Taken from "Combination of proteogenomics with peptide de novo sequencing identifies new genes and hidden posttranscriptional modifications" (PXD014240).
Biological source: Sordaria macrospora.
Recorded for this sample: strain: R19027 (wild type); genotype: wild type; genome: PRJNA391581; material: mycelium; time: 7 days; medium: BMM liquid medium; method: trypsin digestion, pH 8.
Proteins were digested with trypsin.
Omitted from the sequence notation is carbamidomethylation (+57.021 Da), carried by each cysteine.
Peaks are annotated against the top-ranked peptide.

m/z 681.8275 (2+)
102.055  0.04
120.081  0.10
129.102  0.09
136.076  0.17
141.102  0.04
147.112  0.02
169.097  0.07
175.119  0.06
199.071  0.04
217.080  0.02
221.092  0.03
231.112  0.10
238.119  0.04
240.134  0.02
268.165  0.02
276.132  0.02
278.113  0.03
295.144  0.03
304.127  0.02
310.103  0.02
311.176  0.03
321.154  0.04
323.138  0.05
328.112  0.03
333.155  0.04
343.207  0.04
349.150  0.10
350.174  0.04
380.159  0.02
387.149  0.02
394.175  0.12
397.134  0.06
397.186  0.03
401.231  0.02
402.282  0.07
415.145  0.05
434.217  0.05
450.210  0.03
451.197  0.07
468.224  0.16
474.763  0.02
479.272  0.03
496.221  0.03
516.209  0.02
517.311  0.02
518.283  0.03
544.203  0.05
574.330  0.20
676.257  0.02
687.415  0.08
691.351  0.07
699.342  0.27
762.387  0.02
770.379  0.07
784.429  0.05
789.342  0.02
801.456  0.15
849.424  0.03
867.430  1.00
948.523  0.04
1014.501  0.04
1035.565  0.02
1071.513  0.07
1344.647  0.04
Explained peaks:
ion	m/z
imm F	120.08
imm Y	136.08
int(PA-CO)	141.10
int(PA)	169.10
int(GY)	221.09
int(GYG)	278.11
a4	321.15
b4	349.15
y7²⁺	350.17
y9²⁺	434.22
a5	468.22
int(PAPGR)	479.27
b5	496.22
y7	699.34
y8	770.38
y9-H2O	849.42
y9	867.43
y10	1014.50
y11	1071.51
Peptide call: AGYGFPAPGRPN[Deamidated]AS
Certainty: 65%